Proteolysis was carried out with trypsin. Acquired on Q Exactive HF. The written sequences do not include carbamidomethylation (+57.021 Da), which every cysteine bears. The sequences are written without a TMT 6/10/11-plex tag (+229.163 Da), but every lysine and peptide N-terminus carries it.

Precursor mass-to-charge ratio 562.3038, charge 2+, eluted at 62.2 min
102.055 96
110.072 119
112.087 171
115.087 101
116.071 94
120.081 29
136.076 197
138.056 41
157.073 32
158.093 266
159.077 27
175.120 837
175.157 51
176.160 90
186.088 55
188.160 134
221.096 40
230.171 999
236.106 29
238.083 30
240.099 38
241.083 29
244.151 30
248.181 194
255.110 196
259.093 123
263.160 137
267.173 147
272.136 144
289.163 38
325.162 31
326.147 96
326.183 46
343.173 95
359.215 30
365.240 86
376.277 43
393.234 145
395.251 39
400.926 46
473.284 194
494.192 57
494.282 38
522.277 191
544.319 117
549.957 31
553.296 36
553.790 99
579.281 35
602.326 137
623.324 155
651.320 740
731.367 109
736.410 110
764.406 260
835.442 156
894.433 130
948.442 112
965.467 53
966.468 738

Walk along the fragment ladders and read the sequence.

From precursor m/z 562.3038 and charge 2+, the neutral mass comes to 1122.593 Da.

Reading the y ions from the C-terminus, with water plus a proton (19.018) as the start:
y1 175.120: +156.102 = R
y2 289.163: +114.043 = N
y4 473.284: +184.121 = a gap that could be A + L/I
y5 602.326: +129.042 = E
y6 731.367: +129.041 = E
Gap from the last y ion to MH+: 392.23 = Y with the terminal +229.16

Reading from the N-terminal end, the b series starts at a proton (1.007):
b1 393.234: +392.227 = Y with the terminal +229.16
b2 522.277: +129.043 = E
b3 651.320: +129.043 = E
b4 764.406: +113.086 = L/I
b5 835.442: +71.036 = A
Difference between MH+ less water and the last b ion: 270.15 = a gap that could be N + R

Peptide match YEEIANR; calc. mass 1122.587 Da. The steps do not tell L from I, so the letters chosen there are not shown by the ladders.

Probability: 0.99
Peaks accounted for:
175.120 y1
289.163 y2
473.284 y4
602.326 y5
731.367 y6
393.234 b1
522.277 b2
651.320 b3
764.406 b4
835.442 b5
158.093 y1-NH3
272.136 y2-NH3
343.173 y3-NH3
365.240 a1
494.282 a2
623.324 a3
736.410 a4
553.296 parent-H2O²⁺
553.790 parent-NH3²⁺
186.088 internal AN
241.083 internal EE-H2O
259.093 internal EE
102.055 E immonium
112.087 R-NH3 immonium
136.076 Y immonium
230.171 cleaved tag